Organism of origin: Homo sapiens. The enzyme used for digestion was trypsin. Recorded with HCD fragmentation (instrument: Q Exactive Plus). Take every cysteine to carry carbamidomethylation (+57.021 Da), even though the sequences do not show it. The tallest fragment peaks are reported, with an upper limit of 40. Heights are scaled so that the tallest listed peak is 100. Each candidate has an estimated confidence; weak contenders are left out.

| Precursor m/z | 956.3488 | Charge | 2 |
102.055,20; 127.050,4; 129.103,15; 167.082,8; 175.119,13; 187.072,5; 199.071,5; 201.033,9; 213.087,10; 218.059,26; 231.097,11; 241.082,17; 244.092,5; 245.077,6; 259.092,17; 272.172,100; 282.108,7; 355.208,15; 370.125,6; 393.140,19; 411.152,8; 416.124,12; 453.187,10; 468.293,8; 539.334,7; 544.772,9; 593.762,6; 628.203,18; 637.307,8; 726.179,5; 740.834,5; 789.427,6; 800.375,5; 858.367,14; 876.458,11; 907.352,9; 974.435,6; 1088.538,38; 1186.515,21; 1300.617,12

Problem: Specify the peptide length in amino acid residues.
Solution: 16 residues long.

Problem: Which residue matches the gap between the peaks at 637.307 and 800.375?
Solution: They sit 163.068 apart, and that matches tyrosine (Y) (residue mass 163.063).

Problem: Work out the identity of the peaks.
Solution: imm. E = 102.06; y1 = 175.12; internal-PD = 213.09; b2 = 218.06; y2 = 272.17; y3-H3PO4 = 355.21; b4-H3PO4 = 416.12; y3 = 453.19; y4-H3PO4 = 468.29; y5-H3PO4 = 539.33; y10-H3PO4^2+ = 544.77; y10^2+ = 593.76; b6-H3PO4 = 628.20; y5 = 637.31; b6 = 726.18; y7-H3PO4 = 789.43; y6 = 800.38; y8-H3PO4 = 876.46; p-H3PO4^2+ = 907.35; y8 = 974.44; y10-H3PO4 = 1088.54; y10 = 1186.52; y12-H3PO4 = 1300.62

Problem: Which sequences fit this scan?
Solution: GCES(ph)PDPDSSYALT(ph)PR
Certainty: almost certain
Close rivals: none

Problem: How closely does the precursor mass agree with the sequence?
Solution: Calculation gives m/z 956.3470, hence an error of +1.9 ppm.

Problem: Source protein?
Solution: Isoform 5 of Myocyte-specific enhancer factor 2C (MEF2C, Q06413-5), residues 115 to 130.

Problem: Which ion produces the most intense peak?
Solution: m/z 272.172 = y2; the last 2 residues (PR), charge 1+.